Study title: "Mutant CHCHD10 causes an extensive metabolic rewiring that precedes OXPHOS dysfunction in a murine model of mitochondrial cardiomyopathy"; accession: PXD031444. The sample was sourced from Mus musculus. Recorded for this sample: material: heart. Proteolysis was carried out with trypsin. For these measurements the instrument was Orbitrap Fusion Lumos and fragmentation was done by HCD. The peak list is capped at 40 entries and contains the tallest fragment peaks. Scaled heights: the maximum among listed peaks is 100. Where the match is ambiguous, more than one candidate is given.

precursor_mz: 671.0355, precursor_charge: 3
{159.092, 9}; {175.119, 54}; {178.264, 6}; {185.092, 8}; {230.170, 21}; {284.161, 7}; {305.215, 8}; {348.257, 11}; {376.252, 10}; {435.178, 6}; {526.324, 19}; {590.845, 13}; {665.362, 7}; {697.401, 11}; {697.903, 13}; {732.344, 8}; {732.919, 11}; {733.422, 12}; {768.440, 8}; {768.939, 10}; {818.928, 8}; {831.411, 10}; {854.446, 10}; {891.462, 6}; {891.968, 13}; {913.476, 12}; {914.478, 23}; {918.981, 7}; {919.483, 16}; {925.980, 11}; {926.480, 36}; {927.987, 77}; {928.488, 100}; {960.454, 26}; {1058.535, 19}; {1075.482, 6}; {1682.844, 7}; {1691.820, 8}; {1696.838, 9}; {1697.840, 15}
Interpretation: (tmtpro)-AK(tmtpro)QDEVNAAWDR (0.99)
Modifications: a TMTpro tag on the N-terminus and a TMTpro tag on K2
Elemental formula: C75[13C]14H141N21[15N]4O27
Calculated mass: 2010.0780 Da
Backbone bonds with an ion: 9 of 11
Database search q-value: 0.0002
Observed mass: 2010.085 Da
Marked peaks: 175.119: y1, 732.344: y6, 831.411: y7, 960.454: y8, 1075.482: y9, 376.252: b1, 526.324: b4(2+), 590.845: b5(2+), 697.401: b7(2+), 732.919: b8(2+), 768.440: b9(2+), 348.257: a1, 665.362: prec-NH3(3+), 159.092: imm. W, 305.215: intact tag, 697.903: b7(2+) M+1, 733.422: b8(2+) M+1, 768.939: b9(2+) M+1